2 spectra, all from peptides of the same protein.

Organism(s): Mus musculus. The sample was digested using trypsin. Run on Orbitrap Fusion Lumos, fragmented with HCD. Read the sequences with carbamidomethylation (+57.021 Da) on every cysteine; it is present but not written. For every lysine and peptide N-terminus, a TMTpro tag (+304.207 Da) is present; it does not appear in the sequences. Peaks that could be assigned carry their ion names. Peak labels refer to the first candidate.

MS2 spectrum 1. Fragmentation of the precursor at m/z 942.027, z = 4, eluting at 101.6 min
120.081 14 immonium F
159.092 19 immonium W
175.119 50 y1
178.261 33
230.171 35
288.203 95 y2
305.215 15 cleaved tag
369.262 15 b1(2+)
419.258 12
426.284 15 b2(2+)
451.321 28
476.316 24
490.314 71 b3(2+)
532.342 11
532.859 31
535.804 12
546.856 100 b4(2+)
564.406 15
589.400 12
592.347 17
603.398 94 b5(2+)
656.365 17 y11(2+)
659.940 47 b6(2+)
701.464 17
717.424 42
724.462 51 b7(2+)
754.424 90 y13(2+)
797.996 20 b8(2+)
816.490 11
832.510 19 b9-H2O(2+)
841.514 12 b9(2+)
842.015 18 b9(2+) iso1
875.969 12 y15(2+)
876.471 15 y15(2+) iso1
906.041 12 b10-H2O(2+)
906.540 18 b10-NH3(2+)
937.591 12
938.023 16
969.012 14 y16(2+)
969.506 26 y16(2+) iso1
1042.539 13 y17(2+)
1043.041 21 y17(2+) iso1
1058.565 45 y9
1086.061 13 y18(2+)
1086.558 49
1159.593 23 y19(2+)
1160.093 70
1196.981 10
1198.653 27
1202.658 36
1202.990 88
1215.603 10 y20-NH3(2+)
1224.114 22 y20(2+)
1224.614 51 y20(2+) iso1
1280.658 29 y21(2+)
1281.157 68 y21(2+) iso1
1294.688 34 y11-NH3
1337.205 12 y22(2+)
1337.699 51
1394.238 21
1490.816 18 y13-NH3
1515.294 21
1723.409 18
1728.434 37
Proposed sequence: KNQLLLEFSFWNEPVPRPGPNIYELR
Confidence in the match: high
Close rivals: none

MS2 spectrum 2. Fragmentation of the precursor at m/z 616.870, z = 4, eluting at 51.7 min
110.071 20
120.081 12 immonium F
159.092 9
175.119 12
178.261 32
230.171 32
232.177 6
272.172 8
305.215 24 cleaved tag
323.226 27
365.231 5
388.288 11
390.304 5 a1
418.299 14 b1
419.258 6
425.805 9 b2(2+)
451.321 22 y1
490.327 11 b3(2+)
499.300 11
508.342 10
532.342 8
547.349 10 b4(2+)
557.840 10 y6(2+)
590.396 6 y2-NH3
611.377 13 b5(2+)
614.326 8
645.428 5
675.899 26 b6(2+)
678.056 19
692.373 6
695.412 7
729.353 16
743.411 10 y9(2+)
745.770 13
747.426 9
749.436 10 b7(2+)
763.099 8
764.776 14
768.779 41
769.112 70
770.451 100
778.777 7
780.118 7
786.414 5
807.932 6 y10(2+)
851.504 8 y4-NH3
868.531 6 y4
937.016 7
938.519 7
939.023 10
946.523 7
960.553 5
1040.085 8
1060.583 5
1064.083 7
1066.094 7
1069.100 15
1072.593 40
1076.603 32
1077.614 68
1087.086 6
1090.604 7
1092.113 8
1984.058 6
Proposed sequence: LKENQEFVNFRK
Confidence in the match: high
Close rivals: none

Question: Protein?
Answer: Protein NipSnap homolog 2 (Nipsnap2, O55126).

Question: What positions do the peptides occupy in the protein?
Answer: LKENQEFVNFRK (139-150), KNQLLLEFSFWNEPVPRPGPNIYELR (160-185).

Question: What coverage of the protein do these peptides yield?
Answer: 38 of the 281 residues, or 14%.